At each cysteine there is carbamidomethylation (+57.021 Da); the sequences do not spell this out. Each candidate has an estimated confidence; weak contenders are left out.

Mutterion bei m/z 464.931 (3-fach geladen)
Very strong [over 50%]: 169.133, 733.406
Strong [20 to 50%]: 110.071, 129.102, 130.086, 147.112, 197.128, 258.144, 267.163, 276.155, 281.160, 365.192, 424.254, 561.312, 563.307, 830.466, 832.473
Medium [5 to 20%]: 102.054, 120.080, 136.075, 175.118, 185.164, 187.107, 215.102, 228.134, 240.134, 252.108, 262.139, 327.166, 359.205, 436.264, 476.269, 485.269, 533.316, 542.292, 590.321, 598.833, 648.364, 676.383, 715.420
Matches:
#1 PVLNHVGLSSIEK, 99%
Formula: C62H105N17O19; Monoisotopic mass: 1391.7773 Da; Matched intensity: 80%; Cleavages seen: 11 of 12; Specificity: one end was not made by the enzyme; Residues whose order the peaks leave open: S10-I11
Interpreted peaks: [(102.05, "imm(E)"), (110.07, "imm(H)"), (129.10, "y1-H2O"), (130.09, "y1-NH3"), (147.11, "y1"), (169.13, "a2"), (197.13, "b2"), (228.13, "int LN"), (252.11, "int NH"), (258.14, "y2-H2O"), (276.16, "y2"), (281.16, "b5 2+"), (359.21, "b7 2+"), (365.19, "int LNH"), (424.25, "b4"), (476.27, "y4"), (485.27, "y9 2+"), (533.32, "a5"), (542.29, "y10 2+"), (561.31, "b5"), (563.31, "y5"), (590.32, "y11-NH3 2+"), (598.83, "y11 2+"), (648.36, "y12 2+"), (676.38, "y6"), (733.41, "y7"), (832.47, "y8")]

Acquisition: The sample was taken from Methanococcus maripaludis. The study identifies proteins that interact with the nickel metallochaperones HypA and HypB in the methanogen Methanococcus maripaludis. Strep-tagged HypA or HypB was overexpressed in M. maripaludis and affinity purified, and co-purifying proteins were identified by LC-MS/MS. Sample conditions: material: Strep-Tactin affinity-purified protein complexes. The proteins were cleaved with trypsin. Which instrument? Orbitrap Fusion Lumos.